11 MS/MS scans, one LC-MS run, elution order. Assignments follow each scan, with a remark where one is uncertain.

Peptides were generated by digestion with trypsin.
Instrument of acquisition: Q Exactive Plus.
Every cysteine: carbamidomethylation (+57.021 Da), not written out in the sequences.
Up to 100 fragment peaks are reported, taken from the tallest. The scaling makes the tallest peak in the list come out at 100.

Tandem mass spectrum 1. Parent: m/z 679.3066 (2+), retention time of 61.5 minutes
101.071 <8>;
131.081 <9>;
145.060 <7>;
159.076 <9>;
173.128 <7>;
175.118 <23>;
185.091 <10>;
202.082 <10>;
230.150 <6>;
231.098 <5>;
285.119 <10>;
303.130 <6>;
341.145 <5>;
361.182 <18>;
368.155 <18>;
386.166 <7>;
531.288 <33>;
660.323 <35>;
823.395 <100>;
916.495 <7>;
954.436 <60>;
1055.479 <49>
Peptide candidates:
1) SGGTTMYEGIGER (99%)
Modified residues: none
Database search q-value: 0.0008
Protein's organism: Plasmodium berghei
Ion assignments:
* 131.081 = internal GT-CO
* 145.060 = b2
* 159.076 = internal GT
* 175.118 = y1
* 202.082 = b3
* 285.119 = b4-H2O
* 303.130 = b4
* 361.182 = y3
* 386.166 = b5-H2O
* 531.288 = y5
* 823.395 = y7
* 954.436 = y8
* 1055.479 = y9

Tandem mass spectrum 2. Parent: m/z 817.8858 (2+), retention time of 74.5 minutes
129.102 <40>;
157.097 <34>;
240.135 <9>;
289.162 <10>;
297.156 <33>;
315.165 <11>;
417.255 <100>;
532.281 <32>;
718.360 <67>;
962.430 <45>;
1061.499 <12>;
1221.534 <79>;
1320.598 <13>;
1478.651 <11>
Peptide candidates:
1) GVASVCVEDWN[Deamidated]NRK (98%)
Modified residues: deamidation on N11
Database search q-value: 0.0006
Ion assignments:
* 129.102 = a2
* 157.097 = b2
* 297.156 = b4-H2O
* 315.165 = b4
* 417.255 = y3
* 532.281 = y4
* 718.360 = y5
* 962.430 = y7
* 1061.499 = y8
* 1221.534 = y9
* 1320.598 = y10

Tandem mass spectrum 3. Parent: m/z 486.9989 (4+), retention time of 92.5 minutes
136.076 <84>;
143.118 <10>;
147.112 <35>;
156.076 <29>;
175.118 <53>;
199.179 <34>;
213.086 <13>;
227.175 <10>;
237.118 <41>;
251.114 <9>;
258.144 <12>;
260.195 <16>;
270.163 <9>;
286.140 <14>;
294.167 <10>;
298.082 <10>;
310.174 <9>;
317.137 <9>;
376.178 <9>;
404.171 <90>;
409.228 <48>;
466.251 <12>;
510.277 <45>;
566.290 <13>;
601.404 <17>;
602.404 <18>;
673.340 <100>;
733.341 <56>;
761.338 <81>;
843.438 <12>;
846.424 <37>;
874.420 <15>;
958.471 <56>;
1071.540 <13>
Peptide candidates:
1) RCSPPYILN[Deamidated]GIYTPHR (90%)
Modified residues: deamidation on N9
Ion assignments:
* 136.076 = immonium Y
* 175.118 = y1
* 199.179 = internal IL-CO
* 227.175 = internal IL
* 251.114 = b4²⁺
* 286.140 = internal LN[Deamidated]G
* 294.167 = y2-H2O
* 317.137 = b2
* 376.178 = a3
* 404.171 = b3
* 409.228 = y3
* 510.277 = y4
* 673.340 = y5
* 733.341 = a6
* 761.338 = b6
* 843.438 = y7
* 846.424 = a7
* 874.420 = b7
* 958.471 = y8

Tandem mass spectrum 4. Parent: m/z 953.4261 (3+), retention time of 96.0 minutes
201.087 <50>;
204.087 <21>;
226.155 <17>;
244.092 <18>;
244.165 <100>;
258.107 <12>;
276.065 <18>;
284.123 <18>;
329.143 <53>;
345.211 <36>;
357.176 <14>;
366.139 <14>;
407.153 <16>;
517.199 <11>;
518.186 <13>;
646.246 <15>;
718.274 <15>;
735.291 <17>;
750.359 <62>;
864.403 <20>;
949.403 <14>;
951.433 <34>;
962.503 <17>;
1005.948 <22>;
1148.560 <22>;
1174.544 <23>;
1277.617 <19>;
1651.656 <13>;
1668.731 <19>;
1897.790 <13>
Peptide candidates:
1) AEQYNEILTQCCAEADKESCLTPK (90%)
Modified residues: only the fixed ones
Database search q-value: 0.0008
Ion assignments:
* 201.087 = b2
* 226.155 = y2-H2O
* 244.092 = internal NE
* 244.165 = y2
* 258.107 = internal EQ
* 329.143 = b3
* 345.211 = y3
* 357.176 = internal NEI
* 407.153 = internal YNE
* 718.274 = b6-NH3
* 735.291 = b6
* 949.403 = y16²⁺
* 962.503 = y8
* 1005.948 = y17²⁺
* 1148.560 = y10
* 1277.617 = y11
* 1651.656 = y14-NH3
* 1668.731 = y14
* 1897.790 = y16

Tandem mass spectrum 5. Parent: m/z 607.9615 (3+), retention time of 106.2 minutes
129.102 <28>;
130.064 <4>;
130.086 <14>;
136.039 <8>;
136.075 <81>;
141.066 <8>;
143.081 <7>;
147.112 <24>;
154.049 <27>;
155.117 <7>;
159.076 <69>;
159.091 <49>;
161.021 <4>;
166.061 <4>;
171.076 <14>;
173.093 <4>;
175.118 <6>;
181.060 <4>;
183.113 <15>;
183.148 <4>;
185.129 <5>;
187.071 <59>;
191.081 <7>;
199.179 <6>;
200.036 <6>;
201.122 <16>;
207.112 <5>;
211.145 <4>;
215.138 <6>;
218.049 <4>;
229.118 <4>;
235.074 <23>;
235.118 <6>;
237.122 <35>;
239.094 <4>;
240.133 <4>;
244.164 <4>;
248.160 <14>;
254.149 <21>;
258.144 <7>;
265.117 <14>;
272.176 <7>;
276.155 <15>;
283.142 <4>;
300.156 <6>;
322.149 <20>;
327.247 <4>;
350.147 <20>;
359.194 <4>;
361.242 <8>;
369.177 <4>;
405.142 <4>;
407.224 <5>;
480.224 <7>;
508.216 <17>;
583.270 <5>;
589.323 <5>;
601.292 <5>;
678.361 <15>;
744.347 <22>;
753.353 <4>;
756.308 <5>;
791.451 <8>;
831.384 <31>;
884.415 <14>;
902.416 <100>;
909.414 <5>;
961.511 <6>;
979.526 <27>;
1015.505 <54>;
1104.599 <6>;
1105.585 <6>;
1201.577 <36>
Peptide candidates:
1) DALSAYWIASHTTEEK (99%)
Modified residues: none
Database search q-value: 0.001
Ion assignments:
* 129.102 = y1-H2O
* 130.086 = y1-NH3
* 136.075 = immonium Y
* 147.112 = y1
* 159.076 = a2
* 159.091 = immonium W
* 183.113 = internal LS-H2O
* 185.129 = internal AL
* 187.071 = b2
* 201.122 = internal LS
* 258.144 = y2-H2O
* 276.155 = y2
* 300.156 = b3
* 350.147 = internal YW
* 369.177 = b4-H2O
* 508.216 = internal SAYW
* 601.292 = y10²⁺
* 744.347 = y6
* 753.353 = y13-NH3²⁺
* 831.384 = y7
* 884.415 = y8-H2O
* 902.416 = y8
* 1015.505 = y9
* 1201.577 = y10

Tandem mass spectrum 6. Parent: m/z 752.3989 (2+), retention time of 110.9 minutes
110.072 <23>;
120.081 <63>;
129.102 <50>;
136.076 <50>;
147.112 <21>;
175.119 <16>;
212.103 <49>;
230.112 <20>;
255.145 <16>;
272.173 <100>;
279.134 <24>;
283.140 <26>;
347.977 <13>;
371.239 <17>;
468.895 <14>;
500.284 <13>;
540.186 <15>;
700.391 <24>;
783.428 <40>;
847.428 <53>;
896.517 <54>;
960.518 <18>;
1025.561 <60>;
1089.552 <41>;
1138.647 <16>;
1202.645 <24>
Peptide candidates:
1) GATALELM[Oxidation]SIEVPR via the M+1 peak (99%)
Modified residues: oxidation on M8
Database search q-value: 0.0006
Ion assignments:
* 175.119 = y1
* 212.103 = b3-H2O
* 230.112 = b3
* 255.145 = y2-NH3
* 272.173 = y2
* 283.140 = b4-H2O
* 371.239 = y3
* 500.284 = y4
* 700.391 = y6
* 847.428 = y7
* 896.517 = y8-CH4SO
* 960.518 = y8
* 1025.561 = y9-CH4SO
* 1089.552 = y9
* 1138.647 = y10-CH4SO
* 1202.645 = y10

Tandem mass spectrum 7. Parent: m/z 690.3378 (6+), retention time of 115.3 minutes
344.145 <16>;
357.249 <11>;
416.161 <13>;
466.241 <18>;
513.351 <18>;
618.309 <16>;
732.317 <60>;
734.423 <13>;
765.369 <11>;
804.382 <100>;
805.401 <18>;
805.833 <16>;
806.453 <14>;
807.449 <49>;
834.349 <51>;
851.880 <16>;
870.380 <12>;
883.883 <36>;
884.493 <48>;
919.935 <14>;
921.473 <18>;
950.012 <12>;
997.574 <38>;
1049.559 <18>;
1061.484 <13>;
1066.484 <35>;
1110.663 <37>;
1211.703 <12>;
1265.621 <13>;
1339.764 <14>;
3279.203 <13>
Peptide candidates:
1) RPPDAGGCLHADTDM[Oxidation]GVLCPTGCTLQQTLLNQERPIK via the M+1 peak (90%)
Modified residues: oxidation on M15
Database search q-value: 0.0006
Ion assignments:
* 357.249 = y3
* 416.161 = internal CPTG
* 466.241 = b4
* 513.351 = y4
* 732.317 = b14²⁺
* 734.423 = y12²⁺
* 805.833 = b15²⁺
* 834.349 = b16²⁺
* 883.883 = b17²⁺
* 884.493 = y7
* 950.012 = y16²⁺
* 997.574 = y8
* 1061.484 = b10
* 1110.663 = y9
* 1211.703 = y10
* 1339.764 = y11

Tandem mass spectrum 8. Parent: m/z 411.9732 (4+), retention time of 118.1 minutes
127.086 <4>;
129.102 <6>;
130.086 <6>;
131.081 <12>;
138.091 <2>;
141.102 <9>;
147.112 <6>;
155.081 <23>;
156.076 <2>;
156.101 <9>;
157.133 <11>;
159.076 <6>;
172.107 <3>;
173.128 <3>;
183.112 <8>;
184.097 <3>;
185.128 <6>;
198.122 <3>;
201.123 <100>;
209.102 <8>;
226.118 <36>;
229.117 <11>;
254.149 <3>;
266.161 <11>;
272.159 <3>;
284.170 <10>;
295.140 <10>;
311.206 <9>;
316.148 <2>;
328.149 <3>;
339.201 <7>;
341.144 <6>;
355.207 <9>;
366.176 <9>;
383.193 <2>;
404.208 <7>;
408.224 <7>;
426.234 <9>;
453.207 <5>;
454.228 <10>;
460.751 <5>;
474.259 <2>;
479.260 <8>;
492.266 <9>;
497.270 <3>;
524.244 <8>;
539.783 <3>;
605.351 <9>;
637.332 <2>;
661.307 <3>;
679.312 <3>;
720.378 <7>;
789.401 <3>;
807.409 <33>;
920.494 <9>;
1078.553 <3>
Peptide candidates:
1) DLPGALSALSDLHAHK (99%)
Modified residues: none
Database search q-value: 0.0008
Ion assignments:
* 127.086 = internal PG-CO
* 129.102 = y1-H2O
* 130.086 = y1-NH3
* 131.081 = internal SA-CO
* 147.112 = y1
* 155.081 = internal PG
* 157.133 = internal AL-CO
* 159.076 = internal SA
* 185.128 = internal AL
* 201.123 = a2
* 209.102 = internal HA
* 226.118 = internal PGA
* 229.117 = b2
* 254.149 = internal ALS-H2O
* 266.161 = y2-H2O
* 272.159 = internal ALS
* 284.170 = y2
* 316.148 = internal LSD
* 339.201 = internal LPGA
* 355.207 = y3
* 366.176 = internal DLH
* 383.193 = b4
* 404.208 = y7²⁺
* 426.234 = a5
* 453.207 = internal SDLH
* 454.228 = b5
* 460.751 = y8²⁺
* 474.259 = y4-H2O
* 492.266 = y4
* 497.270 = internal PGALSA
* 539.783 = y10²⁺
* 605.351 = y5
* 720.378 = y6
* 789.401 = y7-H2O
* 807.409 = y7
* 920.494 = y8
* 1078.553 = y10

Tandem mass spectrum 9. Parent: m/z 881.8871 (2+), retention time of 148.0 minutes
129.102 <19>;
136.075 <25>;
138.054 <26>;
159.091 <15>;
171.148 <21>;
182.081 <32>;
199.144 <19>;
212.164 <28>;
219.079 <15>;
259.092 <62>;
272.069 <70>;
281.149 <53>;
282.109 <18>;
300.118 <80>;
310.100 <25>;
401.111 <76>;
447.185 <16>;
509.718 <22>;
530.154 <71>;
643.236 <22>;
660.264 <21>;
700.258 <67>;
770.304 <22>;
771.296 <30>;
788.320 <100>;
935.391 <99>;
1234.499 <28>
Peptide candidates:
1) QCEELGAFTESMVVY (90%)
Modified residues: only the fixed ones
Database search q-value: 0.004
Ion assignments:
* 136.075 = immonium Y
* 171.148 = internal VV-CO
* 182.081 = y1
* 199.144 = internal VV
* 219.079 = internal SM
* 259.092 = internal EE
* 272.069 = b2-NH3
* 281.149 = y2
* 401.111 = b3-NH3
* 530.154 = b4-NH3
* 643.236 = b5-NH3
* 660.264 = b5
* 700.258 = b6-NH3
* 771.296 = b7-NH3
* 788.320 = b7
* 935.391 = b8
* 1234.499 = b11-H2O

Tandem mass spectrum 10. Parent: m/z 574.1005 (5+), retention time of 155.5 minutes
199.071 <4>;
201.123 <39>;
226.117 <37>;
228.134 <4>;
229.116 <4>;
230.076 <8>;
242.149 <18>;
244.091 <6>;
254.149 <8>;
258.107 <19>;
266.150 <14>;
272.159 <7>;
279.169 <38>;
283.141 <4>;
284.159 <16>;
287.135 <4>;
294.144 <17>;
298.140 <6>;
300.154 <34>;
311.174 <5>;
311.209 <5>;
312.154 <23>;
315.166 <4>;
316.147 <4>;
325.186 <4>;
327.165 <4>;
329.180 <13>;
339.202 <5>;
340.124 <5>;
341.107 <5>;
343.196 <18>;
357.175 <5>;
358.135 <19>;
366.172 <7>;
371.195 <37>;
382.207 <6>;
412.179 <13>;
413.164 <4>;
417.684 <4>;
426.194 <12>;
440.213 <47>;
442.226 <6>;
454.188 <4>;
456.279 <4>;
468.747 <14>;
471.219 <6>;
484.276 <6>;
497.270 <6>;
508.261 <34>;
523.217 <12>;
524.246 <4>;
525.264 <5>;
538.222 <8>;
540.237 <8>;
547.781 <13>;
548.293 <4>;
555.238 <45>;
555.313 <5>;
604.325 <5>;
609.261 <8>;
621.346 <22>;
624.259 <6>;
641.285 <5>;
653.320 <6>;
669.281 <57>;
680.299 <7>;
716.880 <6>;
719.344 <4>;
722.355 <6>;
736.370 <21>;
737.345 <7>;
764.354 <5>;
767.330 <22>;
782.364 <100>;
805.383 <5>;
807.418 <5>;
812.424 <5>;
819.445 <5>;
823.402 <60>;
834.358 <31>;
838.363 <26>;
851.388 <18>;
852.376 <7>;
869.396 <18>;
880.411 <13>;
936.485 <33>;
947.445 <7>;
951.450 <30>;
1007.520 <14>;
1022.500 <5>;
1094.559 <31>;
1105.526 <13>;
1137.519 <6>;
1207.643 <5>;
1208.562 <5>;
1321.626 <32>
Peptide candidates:
1) IADALASAAGHLDDLPGALSALSDLH[Oxidation]AHK (70%)
2) IADALASAAGHLDDLPGALSALSDLHAH[Oxidation]K (5%)
The site of the modification is ambiguous.
Ion assignments for the first candidate:
* 226.117 = internal PGA
* 242.149 = internal GAL
* 258.107 = internal ADA
* 272.159 = a3
* 287.135 = internal SAAG
* 298.140 = internal LSD-H2O
* 300.154 = b3
* 311.174 = y5²⁺
* 316.147 = internal LSD
* 329.180 = internal GALS
* 339.202 = internal LPGA
* 343.196 = a4
* 371.195 = b4
* 456.279 = a5
* 468.747 = y8²⁺
* 484.276 = b5
* 497.270 = internal PGALSA
* 508.261 = y4
* 547.781 = y10²⁺
* 555.313 = b6
* 604.325 = y11²⁺
* 621.346 = y5
* 716.880 = y14²⁺
* 719.344 = y6-NH3
* 736.370 = y6
* 805.383 = y7-H2O
* 823.402 = y7
* 936.485 = y8
* 1007.520 = y9
* 1094.559 = y10
* 1207.643 = y11
* 1321.626 = b14

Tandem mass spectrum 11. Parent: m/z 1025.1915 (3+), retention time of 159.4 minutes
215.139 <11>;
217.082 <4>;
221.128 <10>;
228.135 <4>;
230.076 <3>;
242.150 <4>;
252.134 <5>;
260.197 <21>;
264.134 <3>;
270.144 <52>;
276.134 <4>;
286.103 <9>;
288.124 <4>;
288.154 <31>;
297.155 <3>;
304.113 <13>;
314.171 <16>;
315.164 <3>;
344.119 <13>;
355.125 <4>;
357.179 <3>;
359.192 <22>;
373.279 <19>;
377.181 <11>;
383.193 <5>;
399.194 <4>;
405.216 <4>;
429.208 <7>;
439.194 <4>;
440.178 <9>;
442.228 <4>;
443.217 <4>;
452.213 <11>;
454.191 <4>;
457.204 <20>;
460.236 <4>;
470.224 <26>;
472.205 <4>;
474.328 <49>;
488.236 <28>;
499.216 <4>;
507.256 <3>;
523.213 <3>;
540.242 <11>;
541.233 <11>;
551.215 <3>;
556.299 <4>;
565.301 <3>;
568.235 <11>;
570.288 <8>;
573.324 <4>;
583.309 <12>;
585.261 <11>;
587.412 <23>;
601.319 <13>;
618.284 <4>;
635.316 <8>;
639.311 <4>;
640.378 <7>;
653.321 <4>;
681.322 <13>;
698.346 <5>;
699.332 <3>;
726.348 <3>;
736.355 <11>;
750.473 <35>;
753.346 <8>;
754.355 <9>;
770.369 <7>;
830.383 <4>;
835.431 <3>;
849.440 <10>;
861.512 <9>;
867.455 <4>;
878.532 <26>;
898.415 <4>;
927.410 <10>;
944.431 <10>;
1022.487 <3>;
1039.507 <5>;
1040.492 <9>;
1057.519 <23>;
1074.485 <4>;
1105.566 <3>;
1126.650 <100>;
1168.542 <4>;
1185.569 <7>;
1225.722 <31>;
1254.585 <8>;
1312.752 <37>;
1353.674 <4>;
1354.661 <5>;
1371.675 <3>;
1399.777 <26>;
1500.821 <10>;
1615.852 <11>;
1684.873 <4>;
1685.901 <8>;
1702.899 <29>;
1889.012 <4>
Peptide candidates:
1) SSIAELN[Deamidated]NNIQSVSDTSSVTFQYLTLLK (55%)
2) SSIAELNN[Deamidated]NIQSVSDTSSVTFQYLTLLK (40%)
The site of the modification is ambiguous.
Ion assignments for the first candidate:
* 215.139 = internal LT
* 217.082 = internal DT
* 228.135 = internal NI
* 230.076 = internal N[Deamidated]N
* 242.150 = internal IQ
* 260.197 = y2
* 270.144 = b3-H2O
* 276.134 = internal FQ
* 286.103 = internal SDT-H2O
* 288.154 = b3
* 297.155 = internal QSV-H2O
* 304.113 = internal SDT
* 314.171 = internal IAE
* 315.164 = internal QSV
* 344.119 = internal N[Deamidated]NN
* 359.192 = b4
* 373.279 = y3
* 377.181 = internal TFQ
* 405.216 = internal QYL
* 439.194 = internal FQY
* 457.204 = internal LN[Deamidated]NN
* 470.224 = b5-H2O
* 472.205 = internal ELN[Deamidated]N
* 474.328 = y4
* 488.236 = b5
* 540.242 = internal TFQY
* 573.324 = a6
* 583.309 = b6-H2O
* 587.412 = y5
* 601.319 = b6
* 698.346 = b7-H2O
* 750.473 = y6
* 830.383 = b8
* 861.512 = y7-NH3
* 878.532 = y7
* 927.410 = b9-NH3
* 944.431 = b9
* 1039.507 = b10-H2O
* 1040.492 = b10-NH3
* 1057.519 = b10
* 1126.650 = y9
* 1168.542 = b11-NH3
* 1185.569 = b11
* 1225.722 = y10
* 1254.585 = b12-H2O
* 1312.752 = y11
* 1353.674 = b13-H2O
* 1354.661 = b13-NH3
* 1371.675 = b13
* 1399.777 = y12
* 1500.821 = y13
* 1615.852 = y14
* 1684.873 = y15-H2O
* 1702.899 = y15
* 1889.012 = y17